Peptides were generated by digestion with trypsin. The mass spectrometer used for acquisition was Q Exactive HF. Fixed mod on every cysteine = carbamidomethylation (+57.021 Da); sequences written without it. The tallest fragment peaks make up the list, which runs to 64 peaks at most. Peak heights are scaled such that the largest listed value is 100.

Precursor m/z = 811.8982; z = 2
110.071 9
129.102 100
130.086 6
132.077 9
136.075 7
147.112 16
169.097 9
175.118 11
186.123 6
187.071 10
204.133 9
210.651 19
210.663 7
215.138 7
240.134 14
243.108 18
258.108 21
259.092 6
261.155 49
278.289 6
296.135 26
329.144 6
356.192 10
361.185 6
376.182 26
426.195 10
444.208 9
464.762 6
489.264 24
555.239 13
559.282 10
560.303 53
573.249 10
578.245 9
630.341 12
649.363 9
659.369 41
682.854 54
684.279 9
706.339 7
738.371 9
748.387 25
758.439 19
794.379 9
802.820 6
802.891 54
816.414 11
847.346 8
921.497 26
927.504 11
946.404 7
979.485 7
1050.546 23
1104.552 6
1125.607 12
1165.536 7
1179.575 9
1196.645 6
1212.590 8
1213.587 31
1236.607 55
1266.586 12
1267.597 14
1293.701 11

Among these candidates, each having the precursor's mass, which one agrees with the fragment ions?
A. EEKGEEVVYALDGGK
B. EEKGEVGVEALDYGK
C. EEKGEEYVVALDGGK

Which one? C, EEKGEEYVVALDGGK.

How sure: very high
Peak assignments:
- y1, 147.112
- y2, 204.133
- y3, 261.155
- y4, 376.182
- y5, 489.264
- y6, 560.303
- y7, 659.369
- y8, 758.439
- y9, 921.497
- y10, 1050.546
- y11, 1179.575
- y12, 1236.607
- y13++, 682.854
- b2, 259.092
- b4, 444.208
- b5, 573.249
- y1-H2O, 129.102
- y1-NH3, 130.086
- y2-H2O, 186.123
- y14-H2O++, 738.371
- b4-H2O, 426.195
- b5-H2O, 555.239
- b6-H2O, 684.279
- b7-H2O, 847.346
- b8-H2O, 946.404
- parent-H2O++, 802.891
- int GE, 187.071
- immonium Y, 136.075
Probably mixed in: NQLTGEYGTVPDTAR (2+, m/z 811.39): y1 175.118, b2 243.108, b3 356.192, y5 559.282, y8 816.414, y9 979.485, y12 1266.586